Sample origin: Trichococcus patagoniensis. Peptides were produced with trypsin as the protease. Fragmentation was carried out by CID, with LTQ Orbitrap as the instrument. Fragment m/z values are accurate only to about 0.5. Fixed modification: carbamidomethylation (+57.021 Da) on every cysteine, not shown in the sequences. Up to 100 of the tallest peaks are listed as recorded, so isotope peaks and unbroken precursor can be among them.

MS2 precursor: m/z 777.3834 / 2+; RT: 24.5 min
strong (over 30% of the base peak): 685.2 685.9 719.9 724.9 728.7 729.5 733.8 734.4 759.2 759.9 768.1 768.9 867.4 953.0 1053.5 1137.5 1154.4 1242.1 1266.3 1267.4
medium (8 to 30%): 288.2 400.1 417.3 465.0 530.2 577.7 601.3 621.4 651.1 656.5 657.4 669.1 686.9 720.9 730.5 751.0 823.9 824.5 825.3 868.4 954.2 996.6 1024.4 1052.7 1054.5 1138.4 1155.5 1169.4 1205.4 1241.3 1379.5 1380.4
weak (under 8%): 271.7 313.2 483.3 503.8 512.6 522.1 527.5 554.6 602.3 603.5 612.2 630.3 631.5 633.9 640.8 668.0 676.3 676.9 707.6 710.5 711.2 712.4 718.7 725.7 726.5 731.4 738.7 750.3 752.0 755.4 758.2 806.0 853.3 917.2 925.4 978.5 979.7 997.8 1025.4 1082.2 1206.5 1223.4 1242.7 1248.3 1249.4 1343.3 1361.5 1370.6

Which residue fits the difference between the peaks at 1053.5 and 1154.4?
Peak-to-peak difference 100.9; matches threonine (T), residue mass 101.0.

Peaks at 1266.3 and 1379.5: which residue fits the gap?
A residue mass of 113.1, that of leucine or isoleucine (L/I), matches the observed gap of 113.2.

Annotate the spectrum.
288.2: y2 | 417.3: y3 | 530.2: y4 | 601.3: y5 | 867.4: y7 | 996.6: y8 | 1053.5: y9 | 1154.4: y10 | 577.7: y10++ | 1241.3: y11 | 621.4: y11++ | 685.2: y13++ | 728.7: y14++ | 313.2: b4 | 400.1: b5 | 824.5: b9 | 1024.4: b11 | 1137.5: b12 | 1266.3: b13 | 1379.5: b14 | 978.5: y8-H2O | 483.3: b6-H2O | 669.1: b8-H2O | 1248.3: b13-H2O | 1361.5: b14-H2O | 925.4: a10 | 768.1: precursor-H2O++ | 602.3: y5 iso1 | 868.4: y7 iso1 | 1025.4: b11 iso1 | 1054.5: y9 iso1 | 1138.4: b12 iso1 | 1155.5: y10 iso1 | 1249.4: b13-H2O iso1 | 1267.4: b13 iso1 | 1380.4: b14 iso1

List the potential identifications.
PSGASTGEHEAIELR (prob. 99%)

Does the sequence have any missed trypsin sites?
No missed sites.

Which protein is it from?
Enolase (eno, A0A2T5IN80), residues 38 to 52.

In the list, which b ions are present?
b4, b5, b9, b11, b12, b13 and b14.